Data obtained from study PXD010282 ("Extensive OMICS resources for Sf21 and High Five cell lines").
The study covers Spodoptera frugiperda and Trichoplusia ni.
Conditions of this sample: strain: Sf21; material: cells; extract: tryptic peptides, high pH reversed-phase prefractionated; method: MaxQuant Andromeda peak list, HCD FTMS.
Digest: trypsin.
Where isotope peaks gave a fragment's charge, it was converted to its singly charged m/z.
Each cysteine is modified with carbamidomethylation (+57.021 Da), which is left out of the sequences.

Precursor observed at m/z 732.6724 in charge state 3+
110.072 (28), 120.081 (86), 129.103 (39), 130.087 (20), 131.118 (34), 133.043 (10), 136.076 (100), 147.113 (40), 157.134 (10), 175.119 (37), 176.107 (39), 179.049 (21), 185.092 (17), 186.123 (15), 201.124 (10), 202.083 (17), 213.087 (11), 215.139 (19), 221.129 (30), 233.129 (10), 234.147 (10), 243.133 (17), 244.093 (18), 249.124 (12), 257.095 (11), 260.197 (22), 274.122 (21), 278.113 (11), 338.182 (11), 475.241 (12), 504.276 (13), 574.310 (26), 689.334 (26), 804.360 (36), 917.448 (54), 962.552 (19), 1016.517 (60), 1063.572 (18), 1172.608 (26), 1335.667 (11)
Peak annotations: imm(Y) (136.076); y8 (1016.517); y7 (917.448); y1 (175.119); y6 (804.360); imm(H) (110.072); y4 (574.310); y10 (1172.608); y5 (689.334); b2 (274.122); int. QD (244.093); y3 (475.241); y11 (1335.667); y2 (338.182); imm(C(cam)) (133.043)
Proposed peptide: LCQDTGGEYGVVLDDVHYR (99%)
Chemical formula: C94H142N26O33S
Mass error: +0.0 ppm
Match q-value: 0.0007
Measured neutral mass: 2194.995 Da
Order not shown by the fragments: L1-C2, Q3-E8, G10-V11